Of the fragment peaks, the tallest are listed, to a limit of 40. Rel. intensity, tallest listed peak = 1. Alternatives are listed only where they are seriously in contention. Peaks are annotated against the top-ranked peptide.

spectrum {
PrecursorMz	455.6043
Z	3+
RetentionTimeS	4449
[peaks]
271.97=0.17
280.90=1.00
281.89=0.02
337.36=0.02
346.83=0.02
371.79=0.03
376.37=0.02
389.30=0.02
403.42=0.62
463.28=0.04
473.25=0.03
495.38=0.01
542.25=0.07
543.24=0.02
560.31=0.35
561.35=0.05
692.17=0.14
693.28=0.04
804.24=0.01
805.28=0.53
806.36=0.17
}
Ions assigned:
280.90	y_3++
376.37	y_1
403.42	b_4++
463.28	y_2
542.25	y_3-H2O
543.24	y_3-H2O 13C
560.31	y_3
561.35	y_3 13C
692.17	b_3
693.28	b_3 13C
805.28	b_4
806.36	b_4 13C
Sequences that fit:
1. (tmt)-WEFIPSK(tmt) - firm
Mods: a TMT 6/10/11-plex tag on the N-terminus and a TMT 6/10/11-plex tag on K7
Formula: C61[13C]8H103N11[15N]2O15
Explained intensity: 90%
Cleavages seen: 4 of 6
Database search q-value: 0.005

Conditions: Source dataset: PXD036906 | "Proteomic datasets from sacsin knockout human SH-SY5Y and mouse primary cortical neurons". Sample organism: Mus musculus. The proteins underwent trypsin digestion. The data were collected using CID fragmentation. Fragments were measured at unit resolution, so match them within 0.5 m/z.